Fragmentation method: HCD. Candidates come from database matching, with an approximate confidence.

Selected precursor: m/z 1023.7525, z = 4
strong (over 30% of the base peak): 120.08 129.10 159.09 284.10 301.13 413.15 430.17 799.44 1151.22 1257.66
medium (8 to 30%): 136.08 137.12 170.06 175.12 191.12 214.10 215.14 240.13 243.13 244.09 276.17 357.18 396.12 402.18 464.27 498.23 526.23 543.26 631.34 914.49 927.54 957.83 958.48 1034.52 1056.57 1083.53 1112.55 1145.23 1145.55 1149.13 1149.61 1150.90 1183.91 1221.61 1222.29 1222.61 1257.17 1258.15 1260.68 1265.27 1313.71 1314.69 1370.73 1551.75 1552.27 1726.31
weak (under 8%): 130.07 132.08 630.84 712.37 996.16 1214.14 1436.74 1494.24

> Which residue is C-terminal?
The residue is arginine (R).

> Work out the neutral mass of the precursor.
It is 4090.981 Da, since (m/z − 1.00728) × 4 gives that value.

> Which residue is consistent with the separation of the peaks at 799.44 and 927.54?
The gap is 128.10, which matches lysine (K), residue mass 128.09.

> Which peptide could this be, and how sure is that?
WNEIVDSFDDMNLSESLLRGIYAYGFEKPSAIQQR
Confidence: secure, 99%

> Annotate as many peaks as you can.
y1 (175.12) | y7 (799.44) | y8 (927.54) | y8(2+) (464.27) | y9 (1056.57) | y11 (1260.68) | y11(2+) (630.84) | y12(2+) (712.37) | y16(2+) (914.49) | y20(2+) (1149.13) | y22(2+) (1257.17) | y23(2+) (1313.71) | y24(2+) (1370.73) | y25(3+) (957.83) | y26(3+) (996.16) | y27(3+) (1034.52) | y28(3+) (1083.53) | y29(3+) (1112.55) | y30(3+) (1150.90) | y31(3+) (1183.91) | y32(3+) (1221.61) | b2 (301.13) | b3 (430.17) | b4 (543.26) | b2-17 (284.10) | b3-17 (413.15) | b4-17 (526.23) | a3 (402.18) | internal-EI-28 (215.14) | internal-EI (243.13) | internal-NE (244.09) | internal-NEI (357.18) | F immonium (120.08) | Y immonium (136.08) | W immonium (159.09) | y11(2+)+i (631.34) | y22(2+)+i (1257.66)

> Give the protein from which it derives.
Eukaryotic initiation factor 4A-I (EIF4A1, P60842), residues 27 to 61.

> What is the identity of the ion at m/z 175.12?
Ion: y1. m/z: 175.12. Corresponds to the last residue (R), charge 1+.

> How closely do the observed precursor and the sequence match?
The computed m/z is 1023.7506; the error is therefore +1.8 ppm.

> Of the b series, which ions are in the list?
b2, b3 and b4.